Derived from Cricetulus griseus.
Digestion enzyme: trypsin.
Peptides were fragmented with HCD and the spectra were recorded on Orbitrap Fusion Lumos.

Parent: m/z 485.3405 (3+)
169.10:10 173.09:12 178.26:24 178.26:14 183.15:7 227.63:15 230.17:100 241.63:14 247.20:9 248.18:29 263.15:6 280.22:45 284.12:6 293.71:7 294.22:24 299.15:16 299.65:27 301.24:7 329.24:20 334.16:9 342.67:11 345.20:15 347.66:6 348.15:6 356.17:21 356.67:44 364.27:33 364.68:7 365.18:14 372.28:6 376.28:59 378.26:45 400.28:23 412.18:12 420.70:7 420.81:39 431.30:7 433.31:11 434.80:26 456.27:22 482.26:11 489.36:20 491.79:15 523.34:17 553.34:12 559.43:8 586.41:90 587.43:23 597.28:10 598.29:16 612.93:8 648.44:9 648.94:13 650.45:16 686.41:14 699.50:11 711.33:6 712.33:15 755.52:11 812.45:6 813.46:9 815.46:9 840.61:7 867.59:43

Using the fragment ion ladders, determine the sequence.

The precursor at m/z 485.3405, charge 3+, has a neutral mass of 1453.000 Da.

y series | from C-terminus | start H2O + H+ (19.018):
y1 376.28: +357.26 = K(+229.16)
y2 489.36: +113.08 = L/I
y3 586.41: +97.05 = P
y4 699.50: +113.09 = L/I
y6 867.59: +168.09 = possibly A + P (order not shown)
MH+ - last y ion: 586.42 = K(+229.16) with the terminal +229.16

b ladder (N-terminus first), start = proton (1.007):
b1 587.43: +586.42 = K(+229.16) with the terminal +229.16
b3 755.52: +168.09 = possibly A + P (order not shown)

From these steps alone: (+229.16)-K(+229.16){168.09}LPLK(+229.16). Leu and Ile weigh the same, so both are written L.

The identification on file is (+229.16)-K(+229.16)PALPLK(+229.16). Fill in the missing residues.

PA accounts for the 168.09 gap (calc. 168.090).
Whole peptide: calculated 1453.000 Da, measured 1453.000.

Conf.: probable, 95%
Fragment matches: [(230.17, "intact tag"), (586.41, "y3"), (376.28, "y1"), (378.26, "b3(2+)"), (867.59, "y6"), (434.80, "b4(2+)"), (294.22, "b1(2+)"), (587.43, "b1"), (489.36, "y2"), (755.52, "b3"), (699.50, "y4"), (559.43, "a1"), (293.71, "y3(2+)")]